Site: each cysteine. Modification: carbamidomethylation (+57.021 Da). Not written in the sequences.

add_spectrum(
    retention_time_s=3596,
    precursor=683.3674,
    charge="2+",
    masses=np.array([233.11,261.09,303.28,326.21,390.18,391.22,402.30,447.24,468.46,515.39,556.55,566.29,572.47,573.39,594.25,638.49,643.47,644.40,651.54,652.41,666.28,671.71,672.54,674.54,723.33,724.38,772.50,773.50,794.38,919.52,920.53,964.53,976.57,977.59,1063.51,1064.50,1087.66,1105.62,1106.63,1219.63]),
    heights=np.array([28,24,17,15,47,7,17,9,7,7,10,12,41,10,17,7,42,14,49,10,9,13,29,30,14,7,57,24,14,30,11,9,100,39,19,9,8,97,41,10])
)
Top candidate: M[Oxidation]IEGFEAGLVGVK
Match probability: 99%
Alternatives: none
Mods: oxidation on M1
Elemental formula: C61H100N14O19S
Precursor mass error: +14.1 ppm
Bonds covered: 10 of 12
Precursor neutral mass: 1364.720 Da
Peak annotations: y3 at 303.28, y4 at 402.30, y5 at 515.39, y6 at 572.47, y7 at 643.47, y8 at 772.50, y9 at 919.52, y10 at 976.57, y11 at 1105.62, b2 at 261.09, b3 at 390.18, b4 at 447.24, b5 at 594.25, b6 at 723.33, b7 at 794.38, b9 at 964.53, b10 at 1063.51, b12 at 1219.63, y11-H2O at 1087.66, a2 at 233.11, a5 at 566.29, prec-H2O^2+ at 674.54, b3 13C at 391.22, y6 13C at 573.39, y7 13C at 644.40, b6 13C at 724.38, y8 13C at 773.50, y9 13C at 920.53, y10 13C at 977.59, b10 13C at 1064.50, y11 13C at 1106.63

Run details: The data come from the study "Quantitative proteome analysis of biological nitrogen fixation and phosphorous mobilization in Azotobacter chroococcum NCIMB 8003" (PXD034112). Sample details: organism: Azotobacter chroococcum; strain: NCIMB 8003; material: cells. The digestion used trypsin. Instrument: Orbitrap Fusion (fragmentation by CID). The fragment scans are low resolution (about ±0.5 m/z).